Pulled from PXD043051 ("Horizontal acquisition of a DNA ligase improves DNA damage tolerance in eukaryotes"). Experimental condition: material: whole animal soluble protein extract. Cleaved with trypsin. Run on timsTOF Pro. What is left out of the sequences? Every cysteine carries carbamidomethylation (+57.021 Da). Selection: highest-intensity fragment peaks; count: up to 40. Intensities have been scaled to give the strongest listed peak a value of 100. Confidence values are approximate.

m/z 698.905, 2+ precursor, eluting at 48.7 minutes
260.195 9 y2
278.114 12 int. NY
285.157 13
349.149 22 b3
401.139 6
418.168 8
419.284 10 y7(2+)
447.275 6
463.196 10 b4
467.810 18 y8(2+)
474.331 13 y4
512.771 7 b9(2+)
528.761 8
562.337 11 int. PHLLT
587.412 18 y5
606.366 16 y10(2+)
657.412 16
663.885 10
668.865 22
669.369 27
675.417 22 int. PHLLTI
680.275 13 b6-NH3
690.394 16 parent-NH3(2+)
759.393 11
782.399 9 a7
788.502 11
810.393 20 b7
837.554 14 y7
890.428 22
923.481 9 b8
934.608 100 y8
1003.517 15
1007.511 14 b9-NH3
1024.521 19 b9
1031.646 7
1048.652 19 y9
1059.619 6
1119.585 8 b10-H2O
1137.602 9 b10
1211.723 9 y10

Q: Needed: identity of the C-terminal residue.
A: Lysine [K].

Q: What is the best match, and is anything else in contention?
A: ANYNPHLLTILK
Assignment confidence: confident, 99%

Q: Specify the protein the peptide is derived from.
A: Orn/DAP/Arg decarboxylase 2 N-terminal domain-containing protein (EDS130_LOCUS38150, A0A815N0S3, Adineta ricciae), residues 73 to 84; it is shared, with other genes numbering 1.

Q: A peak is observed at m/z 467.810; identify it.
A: The peak at m/z 467.810 belongs to y8(2+), i.e. the last 8 residues (PHLLTILK), charge 2+.

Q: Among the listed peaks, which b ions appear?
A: b3, b4, b7, b8, b9 and b10.

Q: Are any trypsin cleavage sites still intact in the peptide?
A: There are none.